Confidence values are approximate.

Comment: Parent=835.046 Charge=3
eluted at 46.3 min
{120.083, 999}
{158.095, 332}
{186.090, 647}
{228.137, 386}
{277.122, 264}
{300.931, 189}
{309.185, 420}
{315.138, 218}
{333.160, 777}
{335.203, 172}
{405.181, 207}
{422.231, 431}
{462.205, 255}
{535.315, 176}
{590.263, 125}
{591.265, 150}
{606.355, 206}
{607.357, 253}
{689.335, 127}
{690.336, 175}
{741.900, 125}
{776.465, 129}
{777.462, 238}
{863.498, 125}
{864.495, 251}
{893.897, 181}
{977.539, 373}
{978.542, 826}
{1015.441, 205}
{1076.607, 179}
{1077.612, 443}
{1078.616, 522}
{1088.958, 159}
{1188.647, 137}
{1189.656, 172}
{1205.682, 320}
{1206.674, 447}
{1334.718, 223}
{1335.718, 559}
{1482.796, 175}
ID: INVM[+15.9949]NEDGTMNELAGKYEGMDR
Posterior probability: 60%
Neutral mass: 2502.116 Da
Annotated peaks: 893.897 is y16++ | 1015.441 is y18++ | 1088.958 is y19++ | 228.137 is b2 | 158.095 is y1-NH3

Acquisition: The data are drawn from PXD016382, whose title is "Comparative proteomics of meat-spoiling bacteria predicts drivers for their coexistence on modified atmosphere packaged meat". Conditions of this sample: material: bacterial cells; medium: meat simulation medium; time: exponential growth phase. The enzyme used for digestion was trypsin. Acquired on Q Exactive HF-X with HCD.